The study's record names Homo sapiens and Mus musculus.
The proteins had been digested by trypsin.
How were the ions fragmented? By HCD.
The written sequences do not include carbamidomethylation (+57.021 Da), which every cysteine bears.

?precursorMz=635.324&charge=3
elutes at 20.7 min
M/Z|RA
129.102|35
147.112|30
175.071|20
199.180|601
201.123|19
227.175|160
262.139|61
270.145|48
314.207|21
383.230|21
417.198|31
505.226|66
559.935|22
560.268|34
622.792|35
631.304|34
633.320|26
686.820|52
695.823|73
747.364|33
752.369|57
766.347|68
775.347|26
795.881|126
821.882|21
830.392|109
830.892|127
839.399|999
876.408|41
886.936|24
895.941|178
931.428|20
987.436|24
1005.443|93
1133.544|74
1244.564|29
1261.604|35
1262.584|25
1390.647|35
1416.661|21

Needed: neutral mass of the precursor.
1902.950 Da [(m/z − 1.00728) × 3].

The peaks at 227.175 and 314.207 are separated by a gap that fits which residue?
The distance between the peaks is 87.032, which fits the residue mass of serine (S), 87.032.

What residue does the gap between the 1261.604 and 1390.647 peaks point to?
The interval measures 129.043 and matches glutamate (E), residue mass 129.043.

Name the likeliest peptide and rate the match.
IISSIEQKEENKGGEDK
Match probability: 0.99
Other possibilities: none close

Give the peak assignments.
y1-H2O (129.102) | y1 (147.112) | internal SS (175.071) | a2 (199.180) | internal IS (201.123) | b2 (227.175) | y2 (262.139) | b3 (314.207) | b4-H2O (383.230) | internal SSIE (417.198) | y5 (505.226) | y15+++ (559.935) | y15+++ 13C (560.268) | y11-NH3++ (622.792) | y11++ (631.304) | y6 (633.320) | y12-H2O++ (686.820) | y12++ (695.823) | y7 (747.364) | y13++ (752.369) | y14++ (795.881) | y15-H2O++ (830.392) | y15-NH3++ (830.892) | y15++ (839.399) | y8 (876.408) | y16-H2O++ (886.936) | y16++ (895.941) | y9-H2O (987.436) | y9 (1005.443) | y10 (1133.544) | y11-NH3 (1244.564) | y11 (1261.604) | y12 (1390.647)